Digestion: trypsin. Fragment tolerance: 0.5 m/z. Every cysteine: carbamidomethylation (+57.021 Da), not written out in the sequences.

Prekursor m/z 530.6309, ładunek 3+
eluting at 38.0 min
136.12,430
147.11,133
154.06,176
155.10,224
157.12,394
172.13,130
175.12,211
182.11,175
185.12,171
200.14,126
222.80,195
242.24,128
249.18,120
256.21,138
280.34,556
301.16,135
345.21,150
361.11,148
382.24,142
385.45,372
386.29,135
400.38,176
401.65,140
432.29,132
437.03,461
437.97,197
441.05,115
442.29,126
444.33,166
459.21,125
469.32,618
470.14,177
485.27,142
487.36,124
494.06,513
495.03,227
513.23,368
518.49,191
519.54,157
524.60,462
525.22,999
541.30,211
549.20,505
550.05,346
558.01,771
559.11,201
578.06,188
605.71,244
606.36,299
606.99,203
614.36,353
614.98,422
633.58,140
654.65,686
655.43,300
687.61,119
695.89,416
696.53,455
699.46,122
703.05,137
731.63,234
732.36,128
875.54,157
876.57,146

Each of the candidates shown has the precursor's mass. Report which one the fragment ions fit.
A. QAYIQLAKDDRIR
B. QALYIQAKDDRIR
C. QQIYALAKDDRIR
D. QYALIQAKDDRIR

A
Matched b and y ions stand at 14 for A, 12 for B, 10 for C and 11 for D.

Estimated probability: 0.99
Fragment annotation:
y1: 175.12
y3: 444.33
y3^2+: 222.80
y4^2+: 280.34
y6^2+: 401.65
y7^2+: 437.03
y8^2+: 494.06
y9^2+: 558.01
y10^2+: 614.36
y11^2+: 695.89
y12^2+: 731.63
b2: 200.14
y1-18: 157.12
y4-18: 541.30
b3-18: 345.21
a2: 172.13
b2-18 or b3^2+: 182.11
b4-17 or b8^2+: 459.21
b12-18^2+ or b6-18: 699.46
precursor-18^3+: 524.60
imm. Y: 136.12